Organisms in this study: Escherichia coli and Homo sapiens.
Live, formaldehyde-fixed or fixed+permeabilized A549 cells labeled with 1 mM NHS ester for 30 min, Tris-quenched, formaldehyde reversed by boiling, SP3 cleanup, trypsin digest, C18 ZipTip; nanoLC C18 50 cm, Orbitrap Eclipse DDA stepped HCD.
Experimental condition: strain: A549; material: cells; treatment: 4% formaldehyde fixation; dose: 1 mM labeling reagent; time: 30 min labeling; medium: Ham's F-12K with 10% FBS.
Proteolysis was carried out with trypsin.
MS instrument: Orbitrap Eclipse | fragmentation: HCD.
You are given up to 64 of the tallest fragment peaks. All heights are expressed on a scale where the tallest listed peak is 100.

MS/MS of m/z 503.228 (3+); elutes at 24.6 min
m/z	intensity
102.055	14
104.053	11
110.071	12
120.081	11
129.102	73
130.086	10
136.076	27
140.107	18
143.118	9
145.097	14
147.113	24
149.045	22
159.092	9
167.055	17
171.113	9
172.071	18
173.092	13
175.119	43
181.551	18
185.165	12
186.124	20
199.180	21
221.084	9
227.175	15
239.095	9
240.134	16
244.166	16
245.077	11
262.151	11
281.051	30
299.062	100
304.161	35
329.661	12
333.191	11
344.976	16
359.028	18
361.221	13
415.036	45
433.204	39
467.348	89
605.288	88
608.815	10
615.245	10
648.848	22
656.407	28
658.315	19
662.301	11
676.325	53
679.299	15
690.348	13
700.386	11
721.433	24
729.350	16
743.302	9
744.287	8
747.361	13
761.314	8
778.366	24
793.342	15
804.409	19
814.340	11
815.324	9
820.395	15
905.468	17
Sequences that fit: {"QKEMDEAATAEER": 0.99}
PTMs: none | Monoisotopic mass: 1506.6620 Da | Explained intensity: 31% | Bond coverage: 6 of 12 | Organism: Homo sapiens | Precursor neutral mass: 1506.662 Da
Peaks accounted for: 605.29 = y_5+; 676.33 = y_6+; 175.12 = y_1+; 433.20 = y_3+; 304.16 = y_2+; 658.32 = y_6-H2O+; 240.13 = b_2-NH3+; 729.35 = y_7-H2O+; 102.06 = immonium E; 747.36 = y_7+; 329.66 = y_6-H2O++; 104.05 = immonium M; 814.34 = b_7-H2O+; 120.08 = b_2-H2O++; 615.25 = b_5-NH3+; 743.30 = b_6-H2O+; 815.32 = b_7-NH3+; 761.31 = b_6+; 744.29 = b_6-NH3+